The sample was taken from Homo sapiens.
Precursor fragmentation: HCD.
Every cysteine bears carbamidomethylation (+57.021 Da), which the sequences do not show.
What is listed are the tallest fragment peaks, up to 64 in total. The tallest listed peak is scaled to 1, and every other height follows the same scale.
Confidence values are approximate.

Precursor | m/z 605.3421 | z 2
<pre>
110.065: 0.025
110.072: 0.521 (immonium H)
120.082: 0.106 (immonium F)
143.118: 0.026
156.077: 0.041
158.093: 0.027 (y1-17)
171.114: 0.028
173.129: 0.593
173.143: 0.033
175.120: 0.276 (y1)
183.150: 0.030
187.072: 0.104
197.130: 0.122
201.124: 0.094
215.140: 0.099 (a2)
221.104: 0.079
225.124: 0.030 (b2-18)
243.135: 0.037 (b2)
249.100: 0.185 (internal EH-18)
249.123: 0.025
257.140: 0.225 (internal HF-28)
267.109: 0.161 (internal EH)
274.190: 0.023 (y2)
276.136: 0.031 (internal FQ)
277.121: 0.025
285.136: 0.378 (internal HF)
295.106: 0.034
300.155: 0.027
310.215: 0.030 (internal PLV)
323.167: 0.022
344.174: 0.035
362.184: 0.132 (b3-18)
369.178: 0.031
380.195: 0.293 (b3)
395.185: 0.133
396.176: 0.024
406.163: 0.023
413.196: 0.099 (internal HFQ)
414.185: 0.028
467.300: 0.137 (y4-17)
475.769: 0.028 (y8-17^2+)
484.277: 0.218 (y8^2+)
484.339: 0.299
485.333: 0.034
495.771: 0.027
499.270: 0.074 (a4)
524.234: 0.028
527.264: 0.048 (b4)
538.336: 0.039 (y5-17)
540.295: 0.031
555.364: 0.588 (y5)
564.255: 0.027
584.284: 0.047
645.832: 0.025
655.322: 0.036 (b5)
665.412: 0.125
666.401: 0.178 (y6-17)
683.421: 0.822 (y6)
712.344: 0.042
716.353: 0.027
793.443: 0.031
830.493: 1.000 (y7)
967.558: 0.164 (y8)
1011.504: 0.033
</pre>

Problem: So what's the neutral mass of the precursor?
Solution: The value is 1208.670 Da, the product of (m/z − 1.00728) and 2.

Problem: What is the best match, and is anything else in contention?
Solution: LEHFQAPLVR (confidence 99%)

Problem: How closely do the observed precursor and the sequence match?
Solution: The m/z should be 605.3406 in theory, so the error is +2.5 ppm.

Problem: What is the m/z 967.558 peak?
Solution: The signal at m/z 967.558 corresponds to y8, namely the last 8 residues (HFQAPLVR), charge 1+.